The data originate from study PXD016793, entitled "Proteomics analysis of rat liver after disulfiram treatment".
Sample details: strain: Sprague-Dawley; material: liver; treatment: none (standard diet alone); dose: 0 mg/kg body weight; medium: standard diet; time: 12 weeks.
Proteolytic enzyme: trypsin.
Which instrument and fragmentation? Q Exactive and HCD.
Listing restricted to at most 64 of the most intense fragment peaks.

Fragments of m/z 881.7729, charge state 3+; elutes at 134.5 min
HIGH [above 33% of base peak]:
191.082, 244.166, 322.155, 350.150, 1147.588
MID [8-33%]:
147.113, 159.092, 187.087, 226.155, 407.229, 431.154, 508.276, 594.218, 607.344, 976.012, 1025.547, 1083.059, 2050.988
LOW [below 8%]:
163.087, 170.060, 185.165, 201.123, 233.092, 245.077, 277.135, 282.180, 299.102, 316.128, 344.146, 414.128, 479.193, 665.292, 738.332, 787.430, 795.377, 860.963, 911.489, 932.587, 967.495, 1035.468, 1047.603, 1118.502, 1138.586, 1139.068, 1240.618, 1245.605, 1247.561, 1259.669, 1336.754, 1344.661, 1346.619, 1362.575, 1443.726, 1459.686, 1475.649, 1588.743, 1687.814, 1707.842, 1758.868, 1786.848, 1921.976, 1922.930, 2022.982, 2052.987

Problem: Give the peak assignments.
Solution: 147.11 y1 +K; 244.17 y2 +P; 407.23 y3 +Y; 508.28 y4 +T; 607.34 y5 +V; 932.59 y8 +LLV; 1047.60 y9 +D; 787.43 y14++; 860.96 y15++ +F; 911.49 y16++ +T; 976.01 y17++ +E; 1025.55 y18++ +V; 1083.06 y19++ +D; 1147.59 y20++ +E; 1240.62 y21++ +W; 350.15 b2 +YW; 479.19 b3 +E; 594.22 b4 +D; 226.16 y2-H2O; 967.50 y17-NH3++; 1139.07 y20-NH3++; 322.16 a2; 201.12 internal VT; 245.08 internal ED; 316.13 internal WE; 344.15 internal EDV; 431.15 internal WED; 159.09 W immonium

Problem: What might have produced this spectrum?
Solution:
1. YWEDVETFSARPDDLLVVTYPK [confident]

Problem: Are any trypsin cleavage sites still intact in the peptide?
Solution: Count: 0.

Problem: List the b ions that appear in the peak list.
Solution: b2, b3 and b4.

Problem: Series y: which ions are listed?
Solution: y1, y2, y3, y4, y5, y8, y9, y14, y15, y16, y17, y18, y19, y20 and y21.